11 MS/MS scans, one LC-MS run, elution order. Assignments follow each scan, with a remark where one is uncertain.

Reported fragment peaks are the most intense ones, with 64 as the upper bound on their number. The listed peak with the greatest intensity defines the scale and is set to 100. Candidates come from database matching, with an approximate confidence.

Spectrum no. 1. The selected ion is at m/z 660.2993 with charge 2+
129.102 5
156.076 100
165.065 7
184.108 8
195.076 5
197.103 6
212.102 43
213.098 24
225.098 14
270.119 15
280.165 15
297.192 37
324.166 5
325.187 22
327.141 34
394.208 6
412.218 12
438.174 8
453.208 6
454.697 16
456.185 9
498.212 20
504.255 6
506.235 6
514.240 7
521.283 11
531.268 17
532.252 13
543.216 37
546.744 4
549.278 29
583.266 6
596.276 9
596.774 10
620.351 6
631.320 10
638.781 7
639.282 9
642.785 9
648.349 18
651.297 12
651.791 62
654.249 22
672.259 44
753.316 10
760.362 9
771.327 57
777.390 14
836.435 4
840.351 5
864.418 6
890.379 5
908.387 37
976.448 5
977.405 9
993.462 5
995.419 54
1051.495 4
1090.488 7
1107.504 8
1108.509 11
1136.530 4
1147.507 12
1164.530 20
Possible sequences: {"[Delta:H(2)C(2)]-QGISHVESEGGGH": 0.80}
Fragment ions:
mz,ion
156.076,y(1)
184.108,a(2)
195.076,b(2)-NH3
197.103,int. SH-CO
212.102,b(2)
213.098,y(2)
225.098,int. SH
270.119,y(3)
297.192,a(3)
324.166,int. SHV
325.187,b(3)
327.141,y(4)
394.208,b(4)-H2O
412.218,b(4)
438.174,y(5)-H2O
453.208,int. SHVE
454.697,y(9)²⁺
456.185,y(5)
498.212,y(10)²⁺
521.283,a(5)
531.268,b(5)-H2O
532.252,b(5)-NH3
543.216,y(6)
549.278,b(5)
583.266,y(12)²⁺
620.351,a(6)
631.320,b(6)-NH3
648.349,b(6)
651.297,precursor-H2O²⁺
651.791,precursor-NH3²⁺
654.249,y(7)-H2O
672.259,y(7)
753.316,y(8)-H2O
760.362,b(7)-NH3
771.327,y(8)
777.390,b(7)
864.418,b(8)
890.379,y(9)-H2O
908.387,y(9)
977.405,y(10)-H2O
993.462,b(9)
995.419,y(10)
1090.488,b(11)-NH3
1107.504,b(11)
1108.509,y(11)
1136.530,a(12)
1147.507,b(12)-NH3
1164.530,b(12)

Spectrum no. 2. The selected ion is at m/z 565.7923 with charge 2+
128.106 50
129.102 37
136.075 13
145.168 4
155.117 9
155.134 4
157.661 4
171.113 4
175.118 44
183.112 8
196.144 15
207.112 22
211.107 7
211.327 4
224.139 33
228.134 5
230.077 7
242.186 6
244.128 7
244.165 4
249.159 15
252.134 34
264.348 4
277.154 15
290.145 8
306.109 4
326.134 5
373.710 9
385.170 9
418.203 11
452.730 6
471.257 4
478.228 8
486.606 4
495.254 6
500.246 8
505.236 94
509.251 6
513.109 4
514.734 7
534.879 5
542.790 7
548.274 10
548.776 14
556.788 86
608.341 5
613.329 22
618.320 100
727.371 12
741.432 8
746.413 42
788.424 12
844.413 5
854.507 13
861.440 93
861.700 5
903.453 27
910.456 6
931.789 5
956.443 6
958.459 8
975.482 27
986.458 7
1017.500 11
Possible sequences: not identified

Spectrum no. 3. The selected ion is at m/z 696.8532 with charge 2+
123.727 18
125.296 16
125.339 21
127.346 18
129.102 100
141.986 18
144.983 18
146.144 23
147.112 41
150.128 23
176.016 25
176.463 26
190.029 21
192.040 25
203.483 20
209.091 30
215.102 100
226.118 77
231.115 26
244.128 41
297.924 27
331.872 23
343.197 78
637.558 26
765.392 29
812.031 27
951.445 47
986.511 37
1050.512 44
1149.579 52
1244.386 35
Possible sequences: {"DKVVALM[Dioxidation]DDLNK": 0.35}
Fragment ions:
mz,ion
129.102,y(1)-H2O
147.112,y(1)
226.118,b(2)-H2O
244.128,b(2)
343.197,b(3)
951.445,y(8)
1050.512,y(9)
1149.579,y(10)

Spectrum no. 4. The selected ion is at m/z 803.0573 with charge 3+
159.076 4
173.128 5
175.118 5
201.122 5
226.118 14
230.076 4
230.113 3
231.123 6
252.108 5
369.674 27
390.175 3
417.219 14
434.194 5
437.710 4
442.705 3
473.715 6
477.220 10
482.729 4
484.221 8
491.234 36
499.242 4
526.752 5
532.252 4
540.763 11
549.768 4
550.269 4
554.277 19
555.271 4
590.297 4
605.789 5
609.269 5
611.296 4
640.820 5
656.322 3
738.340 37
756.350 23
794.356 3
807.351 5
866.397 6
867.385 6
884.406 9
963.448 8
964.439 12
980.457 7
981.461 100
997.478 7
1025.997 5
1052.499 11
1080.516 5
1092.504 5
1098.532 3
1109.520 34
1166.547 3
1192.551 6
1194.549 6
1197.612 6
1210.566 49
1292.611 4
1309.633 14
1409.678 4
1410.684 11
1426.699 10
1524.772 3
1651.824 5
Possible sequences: {"NDKHNFQLTVTGAPQW[Oxidation]HNQR": 0.75}
Fragment ions:
mz,ion
159.076,int. TG
173.128,int. TV-CO
175.118,y(1)
201.122,int. TV
226.118,int. PQ
230.076,b(2)
230.113,int. TGA
252.108,int. HN
390.175,int. NFQ
417.219,y(3)
434.194,b(7)-NH3²⁺
442.705,b(7)²⁺
477.220,b(4)-H2O
491.234,y(7)²⁺
499.242,b(8)²⁺
526.752,y(8)²⁺
540.763,b(9)-H2O²⁺
549.768,b(9)²⁺
550.269,b(9)²⁺ M+1
554.277,y(4)
590.297,b(10)-H2O²⁺
605.789,y(10)²⁺
609.269,b(5)
640.820,b(11)-H2O²⁺
807.351,int. PQW[Oxidation]HNQ
884.406,b(7)
964.439,y(7)-NH3
980.457,b(8)-NH3
981.461,y(7)
997.478,b(8)
1052.499,y(8)
1080.516,b(9)-H2O
1092.504,y(9)-NH3
1098.532,b(9)
1109.520,y(9)
1192.551,y(10)-H2O
1210.566,y(10)
1292.611,y(11)-NH3
1309.633,y(11)
1409.678,b(13)-NH3
1410.684,y(12)
1426.699,b(13)
1651.824,b(15)

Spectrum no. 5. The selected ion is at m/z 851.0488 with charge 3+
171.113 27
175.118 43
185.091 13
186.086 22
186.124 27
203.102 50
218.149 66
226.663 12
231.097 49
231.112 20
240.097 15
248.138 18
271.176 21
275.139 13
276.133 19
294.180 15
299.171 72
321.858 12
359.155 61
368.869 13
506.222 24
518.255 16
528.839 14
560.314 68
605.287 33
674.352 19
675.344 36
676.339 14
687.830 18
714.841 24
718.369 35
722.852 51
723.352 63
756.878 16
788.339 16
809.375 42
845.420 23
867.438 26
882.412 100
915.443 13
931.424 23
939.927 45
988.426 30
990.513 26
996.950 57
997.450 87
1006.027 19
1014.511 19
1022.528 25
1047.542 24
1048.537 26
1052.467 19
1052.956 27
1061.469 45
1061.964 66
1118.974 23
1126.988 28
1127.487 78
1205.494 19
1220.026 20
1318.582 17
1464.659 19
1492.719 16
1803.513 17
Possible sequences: {"IGQMENNFGDAHFRGSDN[Deamidated]GNTIR": 0.98}
PTMs: deamidation on N18
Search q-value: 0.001
Source protein: Porin (Fjoh_1779, A5FJ03)
Order not shown by the fragments: I1-G2, N7-D10, H12-D17, G19-I22
Fragment ions:
mz,ion
171.113,b(2)
175.118,y(1)
186.124,y(3)-H2O²⁺
271.176,a(3)
299.171,b(3)
560.314,y(5)
675.344,y(6)
687.830,y(12)²⁺
714.841,y(13)-NH3²⁺
723.352,y(13)²⁺
931.424,y(17)-NH3²⁺
939.927,y(17)²⁺
988.426,y(18)-NH3²⁺
996.950,y(18)²⁺
997.450,y(18)²⁺ M+1
1052.467,y(19)-H2O²⁺
1052.956,y(19)-NH3²⁺
1061.469,y(19)²⁺
1061.964,y(19)²⁺ M+1
1126.988,y(20)²⁺

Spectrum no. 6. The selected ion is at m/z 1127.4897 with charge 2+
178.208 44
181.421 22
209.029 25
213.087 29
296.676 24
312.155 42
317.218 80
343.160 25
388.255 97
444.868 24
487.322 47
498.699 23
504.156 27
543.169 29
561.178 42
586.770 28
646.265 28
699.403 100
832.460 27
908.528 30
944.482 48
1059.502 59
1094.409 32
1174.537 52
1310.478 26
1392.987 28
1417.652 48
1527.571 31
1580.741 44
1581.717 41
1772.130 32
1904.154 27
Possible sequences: {"DTDGDGIYDKDDAC[Propionamide]PDVAGLK": 0.75}
Fragment ions:
mz,ion
213.087,int. PD
312.155,int. PDV
317.218,y(3)
343.160,int. GDGI
388.255,y(4)
487.322,y(5)
504.156,b(5)
543.169,b(6)-H2O
561.178,b(6)
699.403,y(7)
944.482,y(9)
1059.502,y(10)
1174.537,y(11)
1417.652,y(13)

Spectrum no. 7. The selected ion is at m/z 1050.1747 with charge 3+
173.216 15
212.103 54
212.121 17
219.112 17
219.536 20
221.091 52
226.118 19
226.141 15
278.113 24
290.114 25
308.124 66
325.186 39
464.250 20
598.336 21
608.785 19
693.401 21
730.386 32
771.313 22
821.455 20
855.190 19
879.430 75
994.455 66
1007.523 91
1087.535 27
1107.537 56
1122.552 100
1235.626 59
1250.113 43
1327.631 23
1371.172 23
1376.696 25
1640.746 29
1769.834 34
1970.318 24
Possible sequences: {"YGSLTEPNIKYNPDTGYLN[Deamidated]GEQYNIRK": 0.90}
PTMs: deamidation on N19
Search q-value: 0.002
Source protein: SusC-like TonB-dependent receptor (Fjoh_0736, A5FLZ8)
Order not shown by the fragments: Y1-G2, L4-I9, K10-Y17, G20-E21, Y23-K27
Fragment ions:
mz,ion
221.091,b(2)
290.114,b(3)-H2O
308.124,b(3)
325.186,int. PNI
693.401,y(5)
730.386,int. PNIKYN
821.455,y(6)
1007.523,y(8)
1087.535,y(18)²⁺
1122.552,y(9)
1235.626,y(10)

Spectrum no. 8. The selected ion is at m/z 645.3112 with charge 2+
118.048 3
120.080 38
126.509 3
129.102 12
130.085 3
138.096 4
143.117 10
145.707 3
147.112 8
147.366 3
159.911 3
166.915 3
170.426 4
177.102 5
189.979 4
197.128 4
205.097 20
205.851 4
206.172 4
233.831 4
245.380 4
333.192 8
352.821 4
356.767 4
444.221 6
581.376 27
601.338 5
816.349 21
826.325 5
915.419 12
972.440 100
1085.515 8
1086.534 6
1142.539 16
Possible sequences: {"FGIGVD[Dehydrated]EEQWK": 0.45, "FGIGVDE[Dehydrated]EQWK": 0.20, "FGIGVDEE[Dehydrated]QWK": 0.20}
The fragments leave the site open.
Source protein: Hypothetical lipoprotein (Fjoh_5006, A5F9W8)
Fragment ions (best match):
mz,ion
120.080,Imm-F
129.102,y(1)-H2O
130.085,y(1)-NH3
147.112,y(1)
177.102,a(2)
205.097,b(2)
333.192,y(2)
444.221,y(3)-NH3
816.349,y(6)
915.419,y(7)
972.440,y(8)
1085.515,y(9)
1142.539,y(10)

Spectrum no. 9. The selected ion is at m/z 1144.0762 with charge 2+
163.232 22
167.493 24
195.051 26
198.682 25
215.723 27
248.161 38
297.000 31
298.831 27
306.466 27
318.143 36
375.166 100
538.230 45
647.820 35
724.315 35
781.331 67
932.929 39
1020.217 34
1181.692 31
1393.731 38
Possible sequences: {"[Delta:H(2)C(2)]-SGFGYWGILNNNAYKNTITK": 0.40}
Fragment ions:
mz,ion
248.161,y(2)
318.143,b(3)
375.166,b(4)
538.230,b(5)
724.315,b(6)
781.331,b(7)

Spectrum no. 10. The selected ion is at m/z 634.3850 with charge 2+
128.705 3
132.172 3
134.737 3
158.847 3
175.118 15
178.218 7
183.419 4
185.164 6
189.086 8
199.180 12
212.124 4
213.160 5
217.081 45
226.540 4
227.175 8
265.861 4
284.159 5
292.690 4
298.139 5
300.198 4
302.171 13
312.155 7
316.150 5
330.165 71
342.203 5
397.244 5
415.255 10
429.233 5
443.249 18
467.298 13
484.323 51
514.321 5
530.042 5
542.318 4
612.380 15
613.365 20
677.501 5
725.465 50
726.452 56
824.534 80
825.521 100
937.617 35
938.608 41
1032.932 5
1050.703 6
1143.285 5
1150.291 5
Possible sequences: {"TDLIVIQPLVR picked at isotope +1": 0.65, "TDLIVIQ[Deamidated]PLVR": 0.20}
Deamidation and a 13C precursor both add about 1 Da.
Source protein: Uncharacterized protein (Fjoh_3442, A5FEB7)
Fragment ions (best match):
mz,ion
175.118,y(1)
185.164,int. IV-CO
189.086,a(2)
199.180,int. LI-CO
213.160,int. IV
217.081,b(2)
227.175,int. LI
302.171,a(3)
312.155,b(3)-H2O
330.165,b(3)
342.203,int. DLI
415.255,a(4)
443.249,b(4)
467.298,y(4)-NH3
484.323,y(4)
514.321,a(5)
542.318,b(5)
612.380,y(5)
725.465,y(6)
824.534,y(7)
937.617,y(8)
1050.703,y(9)

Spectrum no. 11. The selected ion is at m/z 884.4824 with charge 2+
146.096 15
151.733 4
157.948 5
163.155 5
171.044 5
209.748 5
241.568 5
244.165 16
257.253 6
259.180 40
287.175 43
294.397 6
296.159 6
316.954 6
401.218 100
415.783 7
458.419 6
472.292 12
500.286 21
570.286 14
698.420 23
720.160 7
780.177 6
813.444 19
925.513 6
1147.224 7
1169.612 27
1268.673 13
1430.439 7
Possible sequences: {"[Delta:H(2)C(2)]-LFNVVGDAIDGLGNLPK": 0.35}
Fragment ions:
mz,ion
244.165,y(2)
259.180,a(2)
287.175,b(2)
401.218,b(3)
472.292,a(4)
500.286,b(4)
698.420,y(7)
813.444,y(8)
1169.612,y(12)
1268.673,y(13)

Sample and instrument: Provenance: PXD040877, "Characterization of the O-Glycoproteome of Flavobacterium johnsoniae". Sample from Flavobacterium johnsoniae UW101. Sample details: strain: UW101; extract: SDS-PAGE gel bands, trypsin digest. The proteins had been digested by trypsin. Recorded on Orbitrap Fusion Lumos.